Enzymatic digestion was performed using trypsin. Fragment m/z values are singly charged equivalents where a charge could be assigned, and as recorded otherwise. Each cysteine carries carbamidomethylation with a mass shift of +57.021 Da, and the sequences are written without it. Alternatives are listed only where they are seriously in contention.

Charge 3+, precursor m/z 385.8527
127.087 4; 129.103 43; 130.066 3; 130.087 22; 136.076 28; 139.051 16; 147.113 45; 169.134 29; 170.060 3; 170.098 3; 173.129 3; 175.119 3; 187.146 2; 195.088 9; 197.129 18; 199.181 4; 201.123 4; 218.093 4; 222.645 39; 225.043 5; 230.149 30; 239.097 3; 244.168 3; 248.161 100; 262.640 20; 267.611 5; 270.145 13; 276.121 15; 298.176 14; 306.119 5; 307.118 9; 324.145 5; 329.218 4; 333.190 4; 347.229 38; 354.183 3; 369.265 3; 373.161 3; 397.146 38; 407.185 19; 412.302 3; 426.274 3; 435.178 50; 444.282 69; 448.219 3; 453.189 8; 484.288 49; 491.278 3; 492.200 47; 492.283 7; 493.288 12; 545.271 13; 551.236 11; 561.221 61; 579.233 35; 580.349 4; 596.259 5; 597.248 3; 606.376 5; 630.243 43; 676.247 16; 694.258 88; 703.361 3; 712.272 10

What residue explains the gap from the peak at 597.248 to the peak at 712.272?
The match is aspartate (D): gap 115.024, residue mass 115.027.

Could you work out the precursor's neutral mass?
1154.536 Da, i.e. (m/z − 1.00728) × 3.

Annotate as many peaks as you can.
147.11 is y1+ +K, 248.16 is y2+ +T, 347.23 is y3+ +V, 444.28 is y4+ +P, 222.65 is y4++, 703.36 is y7+ +GSD, 453.19 is b3+ +EWH, 597.25 is b5+ +GS, 712.27 is b6+ +D, 129.10 is y1-H2O+, 130.09 is y1-NH3+, 230.15 is y2-H2O+, 329.22 is y3-H2O+, 426.27 is y4-H2O+, 435.18 is b3-H2O+, 218.09 is b3-H2O++, 492.20 is b4-H2O+, 579.23 is b5-H2O+, 694.26 is b6-H2O+, 169.13 is int PV-CO, 173.13 is int VT-CO, 195.09 is int HG, 197.13 is int PV, 201.12 is int VT, 298.18 is int PVT, 324.15 is int WH, 397.15 is int HGSD

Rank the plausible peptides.
EWHGSDPVTK
Confidence: 99%
Other contenders: none

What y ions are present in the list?
y1, y2, y3, y4 and y7.

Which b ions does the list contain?
b3, b5 and b6.

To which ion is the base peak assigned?
The identity of the m/z 248.161 peak is y2+: the last 2 residues (TK), charge 1+.